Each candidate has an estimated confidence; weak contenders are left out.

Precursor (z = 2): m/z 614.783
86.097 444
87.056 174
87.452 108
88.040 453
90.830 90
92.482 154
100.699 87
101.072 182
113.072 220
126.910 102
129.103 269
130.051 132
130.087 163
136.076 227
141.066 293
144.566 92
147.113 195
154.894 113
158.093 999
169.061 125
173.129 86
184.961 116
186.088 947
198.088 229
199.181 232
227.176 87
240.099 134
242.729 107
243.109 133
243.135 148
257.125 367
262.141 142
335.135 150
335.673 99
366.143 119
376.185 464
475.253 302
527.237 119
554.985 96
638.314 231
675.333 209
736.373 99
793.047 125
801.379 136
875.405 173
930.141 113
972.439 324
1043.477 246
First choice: NAAGNYYVNDK
Probability: 0.99
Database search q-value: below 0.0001
Measured neutral mass: 1227.551 Da
Assignments: 147.113 -> y1 +K; 262.141 -> y2 +D; 376.185 -> y3 +N; 475.253 -> y4 +V; 638.314 -> y5 +Y; 801.379 -> y6 +Y; 972.439 -> y8 +GN; 1043.477 -> y9 +A; 186.088 -> b2 +NA; 257.125 -> b3 +A; 129.103 -> y1-H2O; 130.087 -> y1-NH3; 169.061 -> b2-NH3; 240.099 -> b3-NH3; 87.056 -> a1; 158.093 -> a2; 243.109 -> AGN internal; 335.135 -> GNY internal; 88.040 -> D immonium; 136.076 -> Y immonium

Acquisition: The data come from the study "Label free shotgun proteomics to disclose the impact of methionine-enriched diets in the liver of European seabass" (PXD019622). Sample source (organism): Dicentrarchus labrax. Sample details: material: liver; time: 85 days of feeding. The peptides come from proteins digested with trypsin. Data acquired on Q Exactive.